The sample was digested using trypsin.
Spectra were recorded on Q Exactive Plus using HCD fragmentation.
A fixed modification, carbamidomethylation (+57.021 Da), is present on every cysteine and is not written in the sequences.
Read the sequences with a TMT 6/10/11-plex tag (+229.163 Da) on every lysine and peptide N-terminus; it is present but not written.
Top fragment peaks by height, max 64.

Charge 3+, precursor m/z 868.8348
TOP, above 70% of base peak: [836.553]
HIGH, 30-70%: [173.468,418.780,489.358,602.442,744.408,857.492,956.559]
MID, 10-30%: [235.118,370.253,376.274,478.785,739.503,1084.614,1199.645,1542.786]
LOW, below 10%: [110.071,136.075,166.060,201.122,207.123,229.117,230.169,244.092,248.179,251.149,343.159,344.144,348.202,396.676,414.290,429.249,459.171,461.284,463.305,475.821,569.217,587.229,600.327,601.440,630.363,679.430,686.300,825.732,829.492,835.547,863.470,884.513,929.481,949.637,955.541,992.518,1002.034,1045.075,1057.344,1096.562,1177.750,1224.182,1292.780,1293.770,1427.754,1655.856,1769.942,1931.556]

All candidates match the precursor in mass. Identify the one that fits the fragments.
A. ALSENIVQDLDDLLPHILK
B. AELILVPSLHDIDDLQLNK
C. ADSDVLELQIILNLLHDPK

Answer: A (ALSENIVQDLDDLLPHILK).

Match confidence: 99%
Peaks accounted for: 110.071 (H immonium); 201.122 (internal-LS); 207.123 (internal-PH-CO); 229.117 (internal-DL); 230.169 (tag ion); 235.118 (internal-PH); 244.092 (internal-EN); 251.149 (internal-HI); 343.159 (internal-VQD); 344.144 (internal-DLD); 348.202 (internal-LPH); 370.253 (y4++); 376.274 (y1); 414.290 (b2); 418.780 (y5++); 459.171 (internal-DLDD); 461.284 (internal-LLPH); 489.358 (y2); 602.442 (y3); 630.363 (b4); 739.503 (y4); 744.408 (b5); 829.492 (a6); 836.553 (y5); 857.492 (b6); 949.637 (y6); 956.559 (b7); 1002.034 (b16++); 1084.614 (b8); 1177.750 (y8); 1199.645 (b9); 1292.780 (y9); 1427.754 (b11); 1542.786 (b12); 1655.856 (b13)